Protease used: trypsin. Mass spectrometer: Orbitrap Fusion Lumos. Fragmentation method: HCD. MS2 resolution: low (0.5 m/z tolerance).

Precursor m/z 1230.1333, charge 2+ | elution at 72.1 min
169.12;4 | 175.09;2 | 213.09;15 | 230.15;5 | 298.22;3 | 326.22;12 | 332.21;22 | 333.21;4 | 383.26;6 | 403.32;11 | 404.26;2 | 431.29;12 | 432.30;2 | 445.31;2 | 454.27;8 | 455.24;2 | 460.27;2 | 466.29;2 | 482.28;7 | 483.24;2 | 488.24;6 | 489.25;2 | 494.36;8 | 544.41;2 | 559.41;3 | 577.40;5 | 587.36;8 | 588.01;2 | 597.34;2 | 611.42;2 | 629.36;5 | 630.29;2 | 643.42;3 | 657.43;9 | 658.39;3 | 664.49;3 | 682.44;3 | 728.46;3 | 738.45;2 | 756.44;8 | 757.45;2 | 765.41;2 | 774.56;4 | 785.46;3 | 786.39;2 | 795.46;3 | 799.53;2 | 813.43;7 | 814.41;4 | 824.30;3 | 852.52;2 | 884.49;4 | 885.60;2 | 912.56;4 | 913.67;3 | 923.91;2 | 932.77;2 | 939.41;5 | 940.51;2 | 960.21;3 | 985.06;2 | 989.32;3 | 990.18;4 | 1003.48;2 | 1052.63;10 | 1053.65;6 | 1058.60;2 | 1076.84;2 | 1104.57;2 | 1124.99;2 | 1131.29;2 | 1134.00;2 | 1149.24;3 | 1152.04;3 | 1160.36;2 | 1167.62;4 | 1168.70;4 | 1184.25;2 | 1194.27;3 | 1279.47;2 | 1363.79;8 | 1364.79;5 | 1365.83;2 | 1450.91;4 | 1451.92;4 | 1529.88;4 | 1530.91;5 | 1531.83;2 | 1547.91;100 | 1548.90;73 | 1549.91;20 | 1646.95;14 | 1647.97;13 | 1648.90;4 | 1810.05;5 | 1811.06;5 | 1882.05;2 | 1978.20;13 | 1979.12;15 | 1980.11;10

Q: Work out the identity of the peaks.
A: {"y5+": 577.40, "y6+": 664.49, "y7+": 765.41, "y8+": 852.52, "y9+": 939.41, "y10+": 1052.63, "y11+": 1167.62, "y13+": 1363.79, "y13++": 682.44, "y14+": 1450.91, "y15+": 1547.91, "y15++": 774.56, "y16+": 1646.95, "y17+": 1810.05, "y19+": 1978.20, "b5+": 482.28, "b8+": 813.43, "b9+": 912.56, "b20+": 1980.11, "y5-H2O+": 559.41, "y15-H2O+": 1529.88, "y15-NH3+": 1530.91, "b8-H2O+": 795.46, "a5+": 454.27, "a8+": 785.46, "a9+": 884.49, "b5+ isotope": 483.24, "b8+ isotope": 814.41, "b9+ isotope": 913.67, "y9+ isotope": 940.51, "y10+ isotope": 1053.65, "y13+ isotope": 1364.79, "y14+ isotope": 1451.92, "y15-NH3+ isotope": 1531.83, "y15+ isotope": 1548.90, "y16+ isotope": 1647.97, "y17+ isotope": 1811.06, "y19+ isotope": 1979.12}

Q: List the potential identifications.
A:
#1 GVPDLPAYVPSPVDLSSTSPFGTR, probability 0.99